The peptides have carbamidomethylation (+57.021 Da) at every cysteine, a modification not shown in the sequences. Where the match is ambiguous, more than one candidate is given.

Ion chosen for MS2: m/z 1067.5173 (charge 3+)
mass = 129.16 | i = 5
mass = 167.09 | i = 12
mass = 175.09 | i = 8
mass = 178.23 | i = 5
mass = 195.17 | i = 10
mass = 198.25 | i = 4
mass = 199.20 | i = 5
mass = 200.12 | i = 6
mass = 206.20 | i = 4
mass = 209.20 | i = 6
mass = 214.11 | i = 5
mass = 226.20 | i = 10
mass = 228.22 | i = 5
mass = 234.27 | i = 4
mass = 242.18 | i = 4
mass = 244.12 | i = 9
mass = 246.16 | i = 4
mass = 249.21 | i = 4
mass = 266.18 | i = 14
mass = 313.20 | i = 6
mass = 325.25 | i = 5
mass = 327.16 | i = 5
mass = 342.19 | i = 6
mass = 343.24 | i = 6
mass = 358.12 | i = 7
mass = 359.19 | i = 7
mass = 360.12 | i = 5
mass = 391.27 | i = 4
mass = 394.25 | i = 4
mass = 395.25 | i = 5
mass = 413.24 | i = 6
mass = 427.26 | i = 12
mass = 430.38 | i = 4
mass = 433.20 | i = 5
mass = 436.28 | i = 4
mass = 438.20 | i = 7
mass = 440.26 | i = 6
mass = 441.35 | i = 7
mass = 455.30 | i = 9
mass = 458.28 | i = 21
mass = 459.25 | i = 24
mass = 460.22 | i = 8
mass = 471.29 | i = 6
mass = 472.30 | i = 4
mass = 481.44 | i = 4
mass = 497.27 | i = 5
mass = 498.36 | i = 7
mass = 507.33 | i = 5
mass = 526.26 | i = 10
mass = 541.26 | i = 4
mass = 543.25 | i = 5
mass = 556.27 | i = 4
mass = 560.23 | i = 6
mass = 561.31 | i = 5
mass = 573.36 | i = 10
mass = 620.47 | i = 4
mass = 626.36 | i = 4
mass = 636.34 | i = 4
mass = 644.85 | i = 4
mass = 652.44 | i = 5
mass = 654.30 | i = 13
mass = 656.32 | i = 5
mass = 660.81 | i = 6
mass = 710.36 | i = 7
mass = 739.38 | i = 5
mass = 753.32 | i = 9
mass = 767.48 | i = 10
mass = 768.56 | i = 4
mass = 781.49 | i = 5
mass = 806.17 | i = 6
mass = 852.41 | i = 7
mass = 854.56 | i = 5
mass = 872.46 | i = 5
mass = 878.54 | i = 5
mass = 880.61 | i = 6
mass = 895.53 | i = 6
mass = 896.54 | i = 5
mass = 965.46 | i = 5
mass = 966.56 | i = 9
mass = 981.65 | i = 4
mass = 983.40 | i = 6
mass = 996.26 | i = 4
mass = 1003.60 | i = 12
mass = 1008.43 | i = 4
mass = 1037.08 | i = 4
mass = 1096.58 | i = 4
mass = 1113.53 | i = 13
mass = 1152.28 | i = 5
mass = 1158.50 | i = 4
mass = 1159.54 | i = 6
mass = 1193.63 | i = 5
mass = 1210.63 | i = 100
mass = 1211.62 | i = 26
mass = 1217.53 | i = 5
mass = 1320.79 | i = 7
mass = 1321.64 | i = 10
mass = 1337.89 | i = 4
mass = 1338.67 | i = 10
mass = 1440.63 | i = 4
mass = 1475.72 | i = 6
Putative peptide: LFGHAQLIQSDDDIGDHQPFANAHDVLAR [99%]
Mods: none
Monoisotopic mass: 3199.5435 Da
Matched intensity: 42%
Backbone bonds with an ion: 17 of 28
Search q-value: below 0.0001
Observed mass: 3199.530 Da
Matched peaks: 1210.63 -> y11 or b11, 458.28 -> y4, 1113.53 -> y10, 654.30 -> b6, 427.26 -> a4, 526.26 -> b5, 1321.64 -> y12-NH3, 767.48 -> b7, 1338.67 -> y12, 573.36 -> y5, 455.30 -> b4, 244.12 -> b2-NH3, 966.56 -> y9, 175.09 -> y1, 710.36 -> y6, 342.19 -> y3-NH3, 880.61 -> b8, 440.26 -> y4-H2O, 895.53 -> y8, 1475.72 -> y13, 1217.53 -> y22++, 781.49 -> y7, 636.34 -> b6-H2O, 246.16 -> y2, 768.56 -> b7 13C, 1440.63 -> b13, 556.27 -> y5-NH3, 1096.58 -> y10-NH3

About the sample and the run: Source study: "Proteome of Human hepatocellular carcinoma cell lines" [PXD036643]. The sample under study is from Homo sapiens. The sample: run type: fraction series; strain: HCCLM3; material: cultured cells; health: hepatocellular carcinoma; medium: DMEM with 10% fetal bovine serum; extract: whole-cell lysate tryptic peptides, high-pH reversed-phase fractionated; fraction: 5. Proteolysis was carried out with trypsin. Fragmentation by HCD; spectra measured on Q Exactive HF. Low-resolution MS/MS; allow 0.5 m/z on fragment masses.